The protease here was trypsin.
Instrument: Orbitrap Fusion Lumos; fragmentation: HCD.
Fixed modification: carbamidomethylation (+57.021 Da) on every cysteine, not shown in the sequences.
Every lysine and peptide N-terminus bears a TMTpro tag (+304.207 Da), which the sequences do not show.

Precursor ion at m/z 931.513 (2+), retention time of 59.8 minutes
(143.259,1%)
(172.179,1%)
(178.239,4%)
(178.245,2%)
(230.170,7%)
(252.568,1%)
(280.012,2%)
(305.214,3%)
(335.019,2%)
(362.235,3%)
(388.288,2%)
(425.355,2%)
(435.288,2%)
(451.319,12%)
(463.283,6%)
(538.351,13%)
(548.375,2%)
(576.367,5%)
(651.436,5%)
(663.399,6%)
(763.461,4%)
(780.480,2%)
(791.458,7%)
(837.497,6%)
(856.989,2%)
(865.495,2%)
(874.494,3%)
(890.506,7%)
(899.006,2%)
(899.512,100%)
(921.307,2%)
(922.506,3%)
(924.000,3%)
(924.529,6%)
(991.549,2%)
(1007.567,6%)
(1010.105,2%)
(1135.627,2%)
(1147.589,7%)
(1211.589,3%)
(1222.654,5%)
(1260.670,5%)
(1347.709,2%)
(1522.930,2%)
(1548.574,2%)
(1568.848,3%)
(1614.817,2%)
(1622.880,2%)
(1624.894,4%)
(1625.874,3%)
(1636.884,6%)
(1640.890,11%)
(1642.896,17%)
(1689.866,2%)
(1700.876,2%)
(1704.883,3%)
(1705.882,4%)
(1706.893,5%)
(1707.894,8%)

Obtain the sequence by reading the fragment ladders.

The precursor's neutral mass is 1861.011 Da, given m/z 931.513 and charge 2+.

y ladder from the C-terminus, baseline water + proton = 19.018:
y1 451.319: +432.301 = K(+304.21)
y2 538.351: +87.032 = S
y3 651.436: +113.085 = L/I
y4 780.480: +129.044 = E
y5 837.497: +57.017 = G
y6 924.529: +87.032 = S
From the final y ion to the whole peptide (MH+): 937.49 = a stretch that the mass alone does not identify

b series (read from the N-terminus; start 1.007, a proton):
b1 362.235: +361.228 = G with the terminal +304.21
b2 463.283: +101.048 = T
b3 576.367: +113.084 = L/I
b4 663.399: +87.032 = S
b5 791.458: +128.059 = Q
b ion 1211.589: +420.131 = a stretch that the mass alone does not identify
Beyond the last b ion, up to the whole peptide (MH+, less water): 632.42 = a stretch that the mass alone does not identify

Joining the ladders at b 791.458 and y 924.529: 147.04 = M(+15.99)

We match the spectrum to GTLSQM[Oxidation]SGELSK, calculated mass 1861.011 Da. The ladders do not distinguish L from I.

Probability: 0.99
Fragment assignments: y1+ = 451.32, y2+ = 538.35, y3+ = 651.44, y4+ = 780.48, y5+ = 837.50, y6+ = 924.53, b1+ = 362.24, b2+ = 463.28, b3+ = 576.37, b4+ = 663.40, b5+ = 791.46, b9+ = 1211.59, y7-CH4SO+ = 1007.57, y8-CH4SO+ = 1135.63, y9-CH4SO+ = 1222.65, b6-CH4SO+ = 874.49, b9-CH4SO+ = 1147.59, b10-CH4SO+ = 1260.67, b11-CH4SO+ = 1347.71, a2+ = 435.29, a3+ = 548.38, a5+ = 763.46, parent-CH4SO++ = 899.51, parent-H2O++ = 922.51, cleaved tag = 305.21